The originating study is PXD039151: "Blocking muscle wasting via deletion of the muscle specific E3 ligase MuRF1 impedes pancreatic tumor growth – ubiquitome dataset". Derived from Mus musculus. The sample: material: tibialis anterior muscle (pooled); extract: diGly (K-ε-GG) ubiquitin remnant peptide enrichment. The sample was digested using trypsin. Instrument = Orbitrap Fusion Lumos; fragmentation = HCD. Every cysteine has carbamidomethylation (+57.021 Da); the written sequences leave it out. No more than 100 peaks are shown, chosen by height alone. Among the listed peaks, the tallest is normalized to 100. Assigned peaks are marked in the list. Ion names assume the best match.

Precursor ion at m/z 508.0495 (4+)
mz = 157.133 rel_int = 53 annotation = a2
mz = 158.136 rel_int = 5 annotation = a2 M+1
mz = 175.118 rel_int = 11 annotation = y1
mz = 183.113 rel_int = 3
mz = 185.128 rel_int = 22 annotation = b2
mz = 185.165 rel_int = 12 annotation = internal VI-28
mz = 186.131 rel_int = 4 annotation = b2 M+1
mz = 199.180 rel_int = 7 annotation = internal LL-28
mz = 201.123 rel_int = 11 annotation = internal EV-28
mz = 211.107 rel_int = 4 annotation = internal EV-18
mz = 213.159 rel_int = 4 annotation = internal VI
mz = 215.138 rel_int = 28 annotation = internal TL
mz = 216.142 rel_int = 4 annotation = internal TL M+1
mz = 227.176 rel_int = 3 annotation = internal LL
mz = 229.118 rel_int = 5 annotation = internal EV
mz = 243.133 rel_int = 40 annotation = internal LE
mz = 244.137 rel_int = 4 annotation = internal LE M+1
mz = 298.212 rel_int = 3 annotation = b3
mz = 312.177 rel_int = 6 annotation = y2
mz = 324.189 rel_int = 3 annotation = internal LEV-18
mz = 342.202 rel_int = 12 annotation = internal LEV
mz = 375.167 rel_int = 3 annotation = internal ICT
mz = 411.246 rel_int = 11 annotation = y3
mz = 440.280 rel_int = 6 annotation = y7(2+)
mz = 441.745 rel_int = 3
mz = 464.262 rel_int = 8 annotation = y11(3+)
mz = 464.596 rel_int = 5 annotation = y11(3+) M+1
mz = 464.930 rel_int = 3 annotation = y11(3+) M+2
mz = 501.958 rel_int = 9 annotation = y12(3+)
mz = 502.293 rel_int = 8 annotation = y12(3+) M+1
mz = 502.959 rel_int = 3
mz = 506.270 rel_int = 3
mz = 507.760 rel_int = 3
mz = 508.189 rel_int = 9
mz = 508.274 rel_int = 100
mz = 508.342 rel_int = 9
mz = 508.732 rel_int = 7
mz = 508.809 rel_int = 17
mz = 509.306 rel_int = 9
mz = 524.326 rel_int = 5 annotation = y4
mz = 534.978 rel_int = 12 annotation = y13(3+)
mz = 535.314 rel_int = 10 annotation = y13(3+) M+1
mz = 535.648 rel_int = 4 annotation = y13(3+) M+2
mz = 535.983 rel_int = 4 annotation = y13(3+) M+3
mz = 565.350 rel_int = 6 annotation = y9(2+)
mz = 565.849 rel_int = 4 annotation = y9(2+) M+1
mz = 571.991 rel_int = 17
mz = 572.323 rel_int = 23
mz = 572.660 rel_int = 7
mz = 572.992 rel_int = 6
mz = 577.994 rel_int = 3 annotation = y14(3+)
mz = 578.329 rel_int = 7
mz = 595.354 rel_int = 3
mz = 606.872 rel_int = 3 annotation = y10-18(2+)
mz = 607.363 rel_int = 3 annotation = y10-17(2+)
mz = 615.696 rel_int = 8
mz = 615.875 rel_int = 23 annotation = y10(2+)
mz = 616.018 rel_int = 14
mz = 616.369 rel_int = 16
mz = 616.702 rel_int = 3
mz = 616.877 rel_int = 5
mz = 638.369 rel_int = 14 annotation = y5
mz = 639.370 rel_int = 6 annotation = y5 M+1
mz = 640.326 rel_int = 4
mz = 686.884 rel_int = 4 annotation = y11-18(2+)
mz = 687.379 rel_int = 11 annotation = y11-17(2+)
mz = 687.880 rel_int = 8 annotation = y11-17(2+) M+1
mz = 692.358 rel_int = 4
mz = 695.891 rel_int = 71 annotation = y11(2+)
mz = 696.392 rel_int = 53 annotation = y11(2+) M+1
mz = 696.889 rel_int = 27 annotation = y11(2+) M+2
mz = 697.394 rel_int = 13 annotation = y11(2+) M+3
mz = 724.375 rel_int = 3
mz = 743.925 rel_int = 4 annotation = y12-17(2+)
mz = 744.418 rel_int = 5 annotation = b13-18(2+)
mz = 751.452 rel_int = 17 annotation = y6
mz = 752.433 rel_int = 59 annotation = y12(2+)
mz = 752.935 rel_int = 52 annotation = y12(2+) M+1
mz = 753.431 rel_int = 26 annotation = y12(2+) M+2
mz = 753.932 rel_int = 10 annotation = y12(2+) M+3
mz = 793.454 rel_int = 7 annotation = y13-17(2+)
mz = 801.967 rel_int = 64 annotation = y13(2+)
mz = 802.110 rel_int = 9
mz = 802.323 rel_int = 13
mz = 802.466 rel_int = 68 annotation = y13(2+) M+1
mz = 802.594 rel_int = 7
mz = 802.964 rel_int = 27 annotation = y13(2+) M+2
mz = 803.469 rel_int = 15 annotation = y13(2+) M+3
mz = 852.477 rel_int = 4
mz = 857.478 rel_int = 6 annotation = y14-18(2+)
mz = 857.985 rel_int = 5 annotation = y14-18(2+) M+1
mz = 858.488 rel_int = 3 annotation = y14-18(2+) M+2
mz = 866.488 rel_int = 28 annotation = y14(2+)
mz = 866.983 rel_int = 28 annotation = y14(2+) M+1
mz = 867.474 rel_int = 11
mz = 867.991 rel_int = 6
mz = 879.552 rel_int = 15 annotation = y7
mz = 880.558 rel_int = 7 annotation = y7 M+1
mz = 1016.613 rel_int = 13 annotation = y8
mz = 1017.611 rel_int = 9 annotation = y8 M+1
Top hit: ALLEVICTLHKLNIVHR - very high
Theoretical neutral mass: 2028.1666 Da
Protein: Phosphorylase b kinase gamma catalytic chain, skeletal muscle/heart isoform (Phkg1, P07934)
Position in protein: 133-149
Organism: Mus musculus
Neutral mass: 2028.169 Da